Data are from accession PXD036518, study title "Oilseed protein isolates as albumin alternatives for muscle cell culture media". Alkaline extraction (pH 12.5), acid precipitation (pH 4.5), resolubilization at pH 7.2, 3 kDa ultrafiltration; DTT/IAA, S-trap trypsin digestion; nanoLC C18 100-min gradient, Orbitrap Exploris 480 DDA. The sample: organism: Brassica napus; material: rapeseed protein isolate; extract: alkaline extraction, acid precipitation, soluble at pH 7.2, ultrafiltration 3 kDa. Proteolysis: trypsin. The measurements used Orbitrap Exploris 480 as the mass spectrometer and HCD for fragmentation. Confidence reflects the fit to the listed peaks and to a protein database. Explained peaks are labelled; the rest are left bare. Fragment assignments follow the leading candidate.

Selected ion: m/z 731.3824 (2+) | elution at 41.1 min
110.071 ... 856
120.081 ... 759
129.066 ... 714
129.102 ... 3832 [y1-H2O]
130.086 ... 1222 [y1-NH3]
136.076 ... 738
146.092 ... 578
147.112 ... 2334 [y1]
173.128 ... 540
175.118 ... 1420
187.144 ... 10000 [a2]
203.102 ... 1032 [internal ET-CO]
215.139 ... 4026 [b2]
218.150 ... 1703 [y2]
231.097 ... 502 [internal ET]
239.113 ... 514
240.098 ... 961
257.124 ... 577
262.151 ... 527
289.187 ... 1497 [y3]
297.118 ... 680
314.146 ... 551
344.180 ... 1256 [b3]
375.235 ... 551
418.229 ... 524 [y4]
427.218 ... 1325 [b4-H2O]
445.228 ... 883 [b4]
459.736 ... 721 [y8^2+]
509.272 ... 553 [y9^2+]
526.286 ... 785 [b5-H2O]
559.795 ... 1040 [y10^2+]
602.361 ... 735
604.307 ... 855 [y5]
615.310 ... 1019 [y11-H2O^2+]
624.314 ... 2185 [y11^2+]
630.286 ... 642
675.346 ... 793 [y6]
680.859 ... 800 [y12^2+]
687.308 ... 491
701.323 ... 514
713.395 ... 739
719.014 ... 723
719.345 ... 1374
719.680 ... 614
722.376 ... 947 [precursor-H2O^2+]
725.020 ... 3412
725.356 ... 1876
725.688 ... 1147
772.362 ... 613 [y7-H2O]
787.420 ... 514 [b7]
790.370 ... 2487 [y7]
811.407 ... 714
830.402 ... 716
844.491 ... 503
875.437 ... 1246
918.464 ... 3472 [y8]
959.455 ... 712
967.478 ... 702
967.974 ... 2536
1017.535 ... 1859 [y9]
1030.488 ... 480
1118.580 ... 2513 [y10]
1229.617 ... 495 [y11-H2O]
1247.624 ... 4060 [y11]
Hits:
  TIETVKDAWEAAK 99%
Modifications: none
Theoretical neutral mass: 1460.7511 Da
Precursor error: -0.6 ppm
Cleavages seen: 12 of 12